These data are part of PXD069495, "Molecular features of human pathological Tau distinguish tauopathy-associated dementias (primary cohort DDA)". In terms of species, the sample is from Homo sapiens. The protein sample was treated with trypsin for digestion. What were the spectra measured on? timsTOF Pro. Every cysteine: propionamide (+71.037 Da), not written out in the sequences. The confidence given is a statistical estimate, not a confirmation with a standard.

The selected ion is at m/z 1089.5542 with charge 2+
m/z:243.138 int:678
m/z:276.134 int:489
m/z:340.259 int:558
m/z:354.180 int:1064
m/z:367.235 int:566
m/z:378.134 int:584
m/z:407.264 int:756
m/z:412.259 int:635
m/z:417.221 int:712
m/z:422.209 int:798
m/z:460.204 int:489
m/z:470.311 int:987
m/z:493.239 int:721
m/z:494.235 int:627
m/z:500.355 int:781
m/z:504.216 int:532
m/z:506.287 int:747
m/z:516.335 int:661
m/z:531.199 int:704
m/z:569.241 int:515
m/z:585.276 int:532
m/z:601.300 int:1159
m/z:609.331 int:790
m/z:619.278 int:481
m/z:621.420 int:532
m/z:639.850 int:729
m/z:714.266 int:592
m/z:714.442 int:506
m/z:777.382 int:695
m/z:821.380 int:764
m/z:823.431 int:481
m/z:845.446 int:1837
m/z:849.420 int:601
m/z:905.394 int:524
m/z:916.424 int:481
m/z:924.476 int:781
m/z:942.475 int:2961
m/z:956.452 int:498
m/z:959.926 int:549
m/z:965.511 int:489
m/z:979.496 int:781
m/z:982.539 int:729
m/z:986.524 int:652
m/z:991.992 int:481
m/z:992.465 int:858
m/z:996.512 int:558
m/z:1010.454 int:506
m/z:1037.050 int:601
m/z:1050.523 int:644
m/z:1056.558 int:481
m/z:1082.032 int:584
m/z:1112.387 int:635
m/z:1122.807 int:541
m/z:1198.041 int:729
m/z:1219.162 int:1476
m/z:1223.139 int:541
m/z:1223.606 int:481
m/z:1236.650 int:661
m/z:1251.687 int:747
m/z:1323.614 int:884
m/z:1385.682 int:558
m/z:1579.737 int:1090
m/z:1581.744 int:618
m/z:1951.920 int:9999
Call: ILPQFLDDFFPPQDIMNK
Confidence in the match: 0.60
Marked peaks: 1579.737 is y13, 1951.920 is y16, 942.475 is b8, 1236.650 is b10, 924.476 is b8-H2O, 601.300 is int. PQFLD